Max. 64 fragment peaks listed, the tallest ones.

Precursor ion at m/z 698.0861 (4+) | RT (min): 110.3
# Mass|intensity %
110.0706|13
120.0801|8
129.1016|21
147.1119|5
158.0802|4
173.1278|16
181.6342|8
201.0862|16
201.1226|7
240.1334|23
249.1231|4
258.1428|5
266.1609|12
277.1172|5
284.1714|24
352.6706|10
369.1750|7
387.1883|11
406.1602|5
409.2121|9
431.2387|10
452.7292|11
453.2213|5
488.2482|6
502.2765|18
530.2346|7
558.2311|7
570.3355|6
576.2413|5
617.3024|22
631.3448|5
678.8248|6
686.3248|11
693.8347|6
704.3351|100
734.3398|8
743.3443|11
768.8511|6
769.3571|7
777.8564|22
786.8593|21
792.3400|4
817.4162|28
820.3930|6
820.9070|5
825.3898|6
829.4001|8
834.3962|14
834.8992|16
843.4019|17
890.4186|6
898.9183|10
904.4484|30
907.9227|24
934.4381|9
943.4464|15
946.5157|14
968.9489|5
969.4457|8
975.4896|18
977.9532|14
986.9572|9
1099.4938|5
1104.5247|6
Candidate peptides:
#1 EKEFEELQSHVESLEASLSDAFHK (secure)
Formula: C122H185N31O44
Mass error: -1.4 ppm
Order not shown by the fragments: E1-K2, F4-E6, L7-V11
Peak identities: 110.0706 imm(H) | 120.0801 imm(F) | 129.1016 y1-H2O | 147.1119 y1 | 173.1278 int SL-CO | 201.0862 int EA | 201.1226 int SL | 240.1334 b2-H2O | 249.1231 int EF-CO | 258.1428 b2 | 266.1609 y2-H2O | 277.1172 int EF | 284.1714 y2 | 352.6706 y6 2+ | 369.1750 b3-H2O | 387.1883 b3 | 406.1602 int EFE | 409.2121 y7 2+ | 431.2387 y3 | 452.7292 y8 2+ | 488.2482 y9 2+ | 502.2765 y4 | 617.3024 y5 | 678.8248 b11 2+ | 686.3248 y6-H2O | 693.8347 parent-NH3 4+ | 704.3351 y6 | 734.3398 b12-H2O 2+ | 743.3443 b12 2+ | 777.8564 b13-H2O 2+ | 786.8593 b13 2+ | 792.3400 b6 | 817.4162 y7 | 834.3962 b14-H2O 2+ | 834.8992 b14-H2O 2+ 13C | 843.4019 b14 2+ | 898.9183 b15-H2O 2+ | 904.4484 y8 | 907.9227 b15 2+ | 934.4381 b16-H2O 2+ | 943.4464 b16 2+ | 975.4896 y9 | 977.9532 b17-H2O 2+ | 986.9572 b17 2+ | 1104.5247 y10

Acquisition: The sample originates from Arabidopsis thaliana. Sample conditions: genotype: DCS3 overexpression (HA tag); treatment: immunoprecipitation bait DCS3 (HA tag). Protease: trypsin. Tandem mass spectra were obtained on Orbitrap Fusion by means of HCD fragmentation.